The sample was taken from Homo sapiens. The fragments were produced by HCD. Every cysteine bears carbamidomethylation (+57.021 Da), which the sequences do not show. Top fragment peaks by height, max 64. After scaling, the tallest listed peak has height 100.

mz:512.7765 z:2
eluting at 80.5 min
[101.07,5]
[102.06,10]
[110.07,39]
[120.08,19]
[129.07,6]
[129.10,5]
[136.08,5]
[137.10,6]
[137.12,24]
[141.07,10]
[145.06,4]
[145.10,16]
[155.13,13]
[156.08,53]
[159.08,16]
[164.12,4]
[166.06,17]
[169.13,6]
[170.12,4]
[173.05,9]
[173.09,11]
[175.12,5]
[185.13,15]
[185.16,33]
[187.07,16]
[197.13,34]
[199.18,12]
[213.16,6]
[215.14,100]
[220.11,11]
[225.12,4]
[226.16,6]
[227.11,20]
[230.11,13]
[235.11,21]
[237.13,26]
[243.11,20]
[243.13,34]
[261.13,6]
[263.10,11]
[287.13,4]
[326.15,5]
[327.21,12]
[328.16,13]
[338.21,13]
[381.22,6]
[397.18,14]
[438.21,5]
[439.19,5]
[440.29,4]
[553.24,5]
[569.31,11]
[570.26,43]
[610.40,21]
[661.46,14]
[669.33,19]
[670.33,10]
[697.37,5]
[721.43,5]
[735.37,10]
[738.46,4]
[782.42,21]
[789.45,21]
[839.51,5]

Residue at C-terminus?
Histidine, written H.

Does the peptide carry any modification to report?
No reportable modification.

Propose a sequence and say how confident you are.
EILVNQTAH
Confidence: 99%

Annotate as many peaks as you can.
a2 215.14, y1 156.08, y5 570.26, Imm-H 110.07, b2 243.13, internal-LV-CO 185.16, y7 782.42, internal-NQ 243.11, y2 227.11, y6 669.33, internal-TA-CO 145.10, y3 328.16, b3-H2O 338.21, internal-QT 230.11, internal-TA 173.09, a1 102.06, internal-LV 213.16, Imm-Q 101.07, y5-NH3 553.24, y4-H2O 438.21, y4-NH3 439.19, internal-ILVN 440.29, b2-H2O 225.12

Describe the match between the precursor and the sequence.
The calculated m/z comes out at 512.7747, for an error of +3.5 ppm.

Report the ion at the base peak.
m/z 215.14 is identified as a2, representing the first 2 residues (EI), charge 1+, minus CO.

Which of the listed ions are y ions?
y1, y2, y3, y5, y6 and y7.

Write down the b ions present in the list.
b2.